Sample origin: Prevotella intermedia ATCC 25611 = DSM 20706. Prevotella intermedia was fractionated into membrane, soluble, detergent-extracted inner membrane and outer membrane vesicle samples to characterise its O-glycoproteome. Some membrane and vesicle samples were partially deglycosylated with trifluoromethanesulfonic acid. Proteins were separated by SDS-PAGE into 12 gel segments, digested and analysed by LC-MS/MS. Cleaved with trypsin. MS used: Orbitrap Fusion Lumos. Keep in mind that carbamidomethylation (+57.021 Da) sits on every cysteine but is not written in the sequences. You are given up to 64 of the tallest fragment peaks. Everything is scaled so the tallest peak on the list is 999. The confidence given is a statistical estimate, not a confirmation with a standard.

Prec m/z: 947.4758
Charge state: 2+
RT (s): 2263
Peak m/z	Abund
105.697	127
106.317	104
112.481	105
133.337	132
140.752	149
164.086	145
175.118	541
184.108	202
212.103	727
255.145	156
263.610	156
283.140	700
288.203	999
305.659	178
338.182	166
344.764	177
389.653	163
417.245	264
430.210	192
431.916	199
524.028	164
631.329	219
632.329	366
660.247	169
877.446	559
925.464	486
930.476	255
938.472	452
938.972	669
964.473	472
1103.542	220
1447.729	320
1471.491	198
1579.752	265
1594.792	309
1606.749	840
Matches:
1. (+26)-NAAFGSTVRPYSAEELR 90%
Modified residues: an acetaldehyde adduct on the N-terminus; Backbone bonds with an ion: 8 of 16; Precursor neutral mass: 1892.937 Da; Stretches of unproven order: G5-R9, P10-E14
Annotation: 175.118: y1 +R; 288.203: y2 +L; 417.245: y3 +E; 964.473: y8; 877.446: y16++; 212.103: b2 +(+26)-NA; 283.140: b3 +A; 430.210: b4 +F; 930.476: b9; 1606.749: b15; 1103.542: y9-NH3; 1594.792: y14-NH3; 184.108: a2; 255.145: a3; 938.472: prec-H2O++; 938.972: prec-H2O++ isotope